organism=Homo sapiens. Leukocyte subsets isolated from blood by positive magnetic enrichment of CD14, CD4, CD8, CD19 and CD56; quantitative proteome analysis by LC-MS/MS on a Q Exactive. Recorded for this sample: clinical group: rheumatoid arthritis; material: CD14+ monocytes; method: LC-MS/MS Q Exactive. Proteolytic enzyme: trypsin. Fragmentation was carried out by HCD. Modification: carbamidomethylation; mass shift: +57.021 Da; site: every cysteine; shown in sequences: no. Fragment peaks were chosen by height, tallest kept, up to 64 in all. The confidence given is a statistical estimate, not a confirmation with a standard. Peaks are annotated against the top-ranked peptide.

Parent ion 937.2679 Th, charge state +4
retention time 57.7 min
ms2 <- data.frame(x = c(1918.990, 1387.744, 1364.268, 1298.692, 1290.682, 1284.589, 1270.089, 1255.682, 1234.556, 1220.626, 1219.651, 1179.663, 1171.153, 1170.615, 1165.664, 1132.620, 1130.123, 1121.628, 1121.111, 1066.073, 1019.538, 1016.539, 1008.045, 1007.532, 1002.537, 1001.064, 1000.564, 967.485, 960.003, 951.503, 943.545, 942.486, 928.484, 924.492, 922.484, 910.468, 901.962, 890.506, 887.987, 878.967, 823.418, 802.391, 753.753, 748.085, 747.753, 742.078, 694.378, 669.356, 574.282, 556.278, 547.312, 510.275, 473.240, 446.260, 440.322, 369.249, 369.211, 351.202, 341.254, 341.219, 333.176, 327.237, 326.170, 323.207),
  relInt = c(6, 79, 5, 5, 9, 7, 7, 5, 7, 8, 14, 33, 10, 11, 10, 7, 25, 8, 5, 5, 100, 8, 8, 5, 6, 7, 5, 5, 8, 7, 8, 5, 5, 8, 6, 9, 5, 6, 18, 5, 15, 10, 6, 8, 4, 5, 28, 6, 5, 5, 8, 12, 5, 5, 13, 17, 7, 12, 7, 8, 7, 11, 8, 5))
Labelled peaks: 326.170 PVE internal, 327.237 b3, 333.176 y3, 341.254 KVL internal, 369.211 PASL internal, 440.322 b4, 446.260 y4, 473.240 PVEF internal, 510.275 y9^2, 547.312 y5, 574.282 PVEFT internal, 694.378 y6, 753.753 b23^3, 823.418 y7, 890.506 b8, 922.484 y8, 943.545 b19^2, 1000.564 b20^2, 1001.064 b20^2 isotope, 1019.538 y9, 1121.111 b23-H2O^2, 1130.123 b23^2, 1132.620 y10, 1171.153 b24-NH3^2, 1179.663 b24^2, 1219.651 y11, 1290.682 y12, 1298.692 b27-NH3^2, 1387.744 y13
Call: VKVLPTHDASKVKASGPGLNTTGVPASLPVEFTIDAK with an M+1 precursor 0.90
Modified residues: none | Calculated mass: 3744.0462 Da | Intensity explained: 64% | Cleavages seen: 17 of 36 | Precursor neutral mass: 3745.042 Da (M+1 peak) | Residues whose order the peaks leave open: V1-V3, P5-D8, A9-L19, T21-G23, D35-K37